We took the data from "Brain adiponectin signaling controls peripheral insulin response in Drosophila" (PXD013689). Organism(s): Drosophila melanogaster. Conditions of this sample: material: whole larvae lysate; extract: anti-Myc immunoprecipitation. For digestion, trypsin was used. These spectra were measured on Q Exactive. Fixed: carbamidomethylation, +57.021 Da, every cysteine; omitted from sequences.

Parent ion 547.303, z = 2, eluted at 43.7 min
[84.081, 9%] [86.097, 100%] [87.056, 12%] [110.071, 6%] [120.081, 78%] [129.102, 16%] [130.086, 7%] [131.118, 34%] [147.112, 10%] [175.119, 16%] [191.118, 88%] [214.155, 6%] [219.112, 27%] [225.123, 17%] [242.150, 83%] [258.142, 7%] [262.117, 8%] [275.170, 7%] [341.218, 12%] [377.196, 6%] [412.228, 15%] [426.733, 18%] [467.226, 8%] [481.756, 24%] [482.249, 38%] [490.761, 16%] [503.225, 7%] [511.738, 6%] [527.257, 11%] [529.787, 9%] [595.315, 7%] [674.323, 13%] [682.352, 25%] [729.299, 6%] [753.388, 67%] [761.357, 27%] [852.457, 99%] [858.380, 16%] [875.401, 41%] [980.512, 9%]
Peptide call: IQVASKYER (near certain)
Monoisotopic mass: 1092.5928 Da
Intensity explained: 56%
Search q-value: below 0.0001
Peak identities:
175.119 y1 +R
467.226 y3 +YE
595.315 y4 +K
682.352 y5 +S
753.388 y6 +A
377.196 y6++
852.457 y7 +V
426.733 y7++
980.512 y8 +Q
490.761 y8++
242.150 b2 +IQ
341.218 b3 +V
481.756 y8-H2O++
482.249 y8-NH3++
225.123 b2-NH3
214.155 a2
258.142 internal VAS
84.081 imm K-NH3
86.097 imm L/I
Probable second peptide in the scan: AFNSFDHQK (2+), giving y1 147.112, b2 219.112, y2 275.170, y3 412.228, y4 527.257, y5 674.323, y6 761.357, y7 875.401